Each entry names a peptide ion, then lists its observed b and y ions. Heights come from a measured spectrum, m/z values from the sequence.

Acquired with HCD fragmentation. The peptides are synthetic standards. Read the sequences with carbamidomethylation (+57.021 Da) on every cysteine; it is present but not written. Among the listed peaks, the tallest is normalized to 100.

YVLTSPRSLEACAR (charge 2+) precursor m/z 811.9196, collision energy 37
175.119(54%) "y1"
246.156(10%) "y2"
263.139(100%) "b2"
376.223(13%) "b3"
406.187(7%) "y3"
477.224(37%) "y4"
530.272(9%) "y9 2+"
573.788(9%) "y10 2+"
606.266(10%) "y5"
624.312(5%) "y11 2+"
680.854(5%) "y12 2+"
719.350(14%) "y6"
730.388(8%) "y13 2+"
806.383(27%) "y7"
1146.615(21%) "b10"
1217.652(8%) "b11"
1377.683(9%) "b12"

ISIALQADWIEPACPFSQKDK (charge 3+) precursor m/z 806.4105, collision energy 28
147.113(5%) "y1"
201.123(35%) "b2"
262.140(7%) "y2"
314.207(11%) "b3"
385.245(29%) "b4"
390.235(3%) "y3"
425.227(7%) "y7 2+"
498.329(4%) "b5"
505.242(6%) "y8 2+"
518.293(3%) "y4"
589.287(34%) "y10 2+"
605.325(12%) "y5"
626.387(3%) "b6"
653.808(9%) "y11 2+"
710.350(5%) "y12 2+"
752.394(4%) "y6"
803.390(17%) "y13 2+"
812.451(7%) "b8"
849.446(46%) "y7"
860.904(11%) "y14 2+"
896.422(29%) "y15 2+"
960.451(33%) "y16 2+"
998.531(5%) "b9"
1009.477(14%) "y8"
1016.993(33%) "y17 2+"
1052.512(38%) "y18 2+"
1080.514(7%) "y9"
1109.054(11%) "y19 2+"
1111.615(2%) "b10"
1152.570(16%) "y20 2+"
1177.567(100%) "y10"
1240.657(3%) "b11"
1306.610(47%) "y11"
1419.694(18%) "y12"
1605.773(9%) "y13"
1720.800(3%) "y14"
1791.837(4%) "y15"

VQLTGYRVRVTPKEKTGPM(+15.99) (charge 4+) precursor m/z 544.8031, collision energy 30
166.053(3%) "y1"
228.134(13%) "b2"
263.106(6%) "y2"
320.127(1%) "y3"
578.982(1%) "y15 3+"
612.665(11%) "y16 3+"
638.702(3%) "b17 3+"
650.359(100%) "y17 3+"
671.053(2%) "b18 3+"
678.313(1%) "y6"
693.046(69%) "y18 3+"

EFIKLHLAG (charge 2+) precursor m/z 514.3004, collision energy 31
147.076(65%) "y2"
260.160(35%) "y3"
277.118(79%) "b2"
319.703(11%) "y6 2+"
384.724(32%) "b6 2+"
390.202(7%) "b3"
397.219(39%) "y4"
441.266(30%) "b7 2+"
449.779(32%) "y8 2+"
476.784(11%) "b8 2+"
510.303(34%) "y5"
631.381(11%) "b5"
638.398(100%) "y6"
751.482(92%) "y7"
768.440(82%) "b6"

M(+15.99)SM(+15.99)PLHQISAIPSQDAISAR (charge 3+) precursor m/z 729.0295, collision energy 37
175.119(16%) "y1"
235.075(7%) "b2"
333.188(9%) "y3"
382.110(3%) "b3"
429.186(12%) "b7 2+"
446.272(3%) "y4"
472.743(14%) "y9 2+"
517.309(39%) "y5"
529.244(3%) "b9 2+"
632.336(15%) "y6"
729.306(2%) "b6"
760.395(12%) "y7"
847.427(28%) "y8"
857.364(4%) "b7"
944.480(100%) "y9"
970.448(2%) "b8"
1057.564(4%) "y10"
1128.518(7%) "b10"
1215.633(3%) "y12"

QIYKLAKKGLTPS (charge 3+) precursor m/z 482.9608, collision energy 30
106.050(3%) "y1"
203.103(100%) "y2"
242.150(4%) "b2"
304.150(4%) "y3"
457.787(2%) "y9 2+"
521.835(2%) "y10 2+"
602.351(2%) "y6"
603.366(15%) "y11 2+"
622.890(10%) "b11 2+"
659.908(4%) "y12 2+"
717.429(1%) "b6"
730.446(3%) "y7"
801.483(2%) "y8"
914.567(2%) "y9"

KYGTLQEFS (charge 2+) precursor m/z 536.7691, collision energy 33
106.050(37%) "y1"
253.118(49%) "y2"
346.192(6%) "b6 2+"
349.187(6%) "b3"
450.235(10%) "b4"
563.319(30%) "b5"
691.377(38%) "b6"
820.420(100%) "b7"
967.488(11%) "b8"

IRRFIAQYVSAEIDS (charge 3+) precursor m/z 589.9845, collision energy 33
106.050(11%) "y1"
221.077(15%) "y2"
443.275(2%) "b7 2+"
524.806(4%) "b8 2+"
574.340(6%) "b9 2+"
617.856(10%) "b10 2+"
653.375(17%) "b11 2+"
717.896(100%) "b12 2+"
774.438(7%) "b13 2+"
831.952(12%) "b14 2+"

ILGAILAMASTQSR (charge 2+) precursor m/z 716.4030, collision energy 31
175.119(4%) "y1"
227.175(23%) "b2"
262.151(4%) "y2"
284.197(31%) "b3"
355.234(68%) "b4"
390.210(4%) "y3"
468.318(25%) "b5"
491.257(7%) "y4"
578.289(23%) "y5"
581.402(4%) "b6"
649.326(37%) "y6"
780.367(59%) "y7"
851.404(96%) "y8"
964.488(100%) "y9"
1077.572(36%) "y10"
1148.609(6%) "y11"
1205.631(50%) "y12"
1318.715(3%) "y13"

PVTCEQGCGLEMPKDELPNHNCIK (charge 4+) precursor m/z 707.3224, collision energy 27
147.113(17%) "y1"
197.128(75%) "b2"
298.176(25%) "b3"
336.168(8%) "y5 2+"
441.716(58%) "y7 2+"
458.207(8%) "b4"
488.914(17%) "y12 3+"
498.258(42%) "y8 2+"
532.594(17%) "y13 3+"
534.270(17%) "y4"
562.779(8%) "y9 2+"
587.249(17%) "b5"
632.310(17%) "y16 3+"
671.329(17%) "y5"
704.661(17%) "y18 3+"
715.308(17%) "b6"
732.867(100%) "y12 2+"
747.347(8%) "y19 3+"
785.372(17%) "y6"
790.361(17%) "y20 3+"
798.387(42%) "y13 2+"
843.704(25%) "y21 3+"
851.865(17%) "b15 2+"
862.908(42%) "y14 2+"
877.387(100%) "y22 3+"
882.425(42%) "y7"
910.410(8%) "y23 3+"
916.387(25%) "b16 2+"
919.450(8%) "y15 2+"
947.961(33%) "y16 2+"
989.382(17%) "b9"
1056.487(33%) "y18 2+"
1120.516(8%) "y19 2+"
1185.038(17%) "y20 2+"
1231.508(17%) "b11"